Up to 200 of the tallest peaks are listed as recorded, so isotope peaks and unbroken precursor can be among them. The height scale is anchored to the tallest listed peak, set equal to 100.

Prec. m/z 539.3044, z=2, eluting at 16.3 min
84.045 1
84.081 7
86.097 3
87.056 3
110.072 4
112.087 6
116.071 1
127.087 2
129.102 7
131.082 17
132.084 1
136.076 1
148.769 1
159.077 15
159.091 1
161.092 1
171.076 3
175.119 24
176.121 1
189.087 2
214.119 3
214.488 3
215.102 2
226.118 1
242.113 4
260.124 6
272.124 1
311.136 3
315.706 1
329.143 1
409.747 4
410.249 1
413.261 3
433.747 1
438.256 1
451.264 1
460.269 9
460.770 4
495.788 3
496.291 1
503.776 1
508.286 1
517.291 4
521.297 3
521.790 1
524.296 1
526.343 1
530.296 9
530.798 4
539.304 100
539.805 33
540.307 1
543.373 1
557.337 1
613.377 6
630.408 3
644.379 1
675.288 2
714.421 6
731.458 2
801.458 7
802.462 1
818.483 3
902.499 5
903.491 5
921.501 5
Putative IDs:
  SATSTSIVRR (99%)
Modifications: none
Formula: C43H80N16O16
Precursor neutral mass: 1076.594 Da
Interpreted peaks:
- 539.304: precursor 2+
- 539.805: precursor 2+ 13C
- 175.119: y1
- 131.082: a2
- 159.077: b2
- 530.296: precursor-H2O 2+
- 460.269: y8 2+
- 801.458: y7-NH3
- 260.124: b3
- 714.421: y6-NH3
- 613.377: y5-NH3
- 112.087: Imm-R-NH3
- 902.499: y8-NH3
- 903.491: b9
- 530.798: precursor-H2O 2+ 13C
- 242.113: b3-H2O
- 409.747: y7 2+
- 460.770: y8 2+ 13C
- 171.076: TS-H2O internal
- 818.483: y7
- 495.788: y9 2+
- 413.261: y3-NH3
- 86.097: Imm-L/I
- 630.408: y5
- 189.087: TS internal
- 731.458: y6
- 451.264: y8-H2O 2+
- 802.462: y7-NH3 13C
- 329.143: b4-H2O
- 315.706: y5 2+
- 526.343: y4-NH3
- 161.092: TS-CO internal
- 540.307: precursor 2+ 13C2
- 410.249: y7 2+ 13C
- 496.291: y9 2+ 13C
- 543.373: y4
- 132.084: a2 13C
- 176.121: y1 13C

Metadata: The sample derives from Dreissena polymorpha. The study looks for immune proteins of the zebra mussel Dreissena polymorpha by exposing pooled hemolymph ex vivo for 4 h to the protozoan Cryptosporidium parvum or to RNA poly I:C (a virus mimic), against unexposed controls. Hemocytes and plasma were analysed separately by label-free shotgun proteomics, with five replicates per condition and compartment. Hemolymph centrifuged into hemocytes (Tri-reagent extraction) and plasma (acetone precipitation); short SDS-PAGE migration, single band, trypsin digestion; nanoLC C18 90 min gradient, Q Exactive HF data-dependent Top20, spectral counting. The enzyme used for digestion was trypsin. The instrument was Q Exactive HF.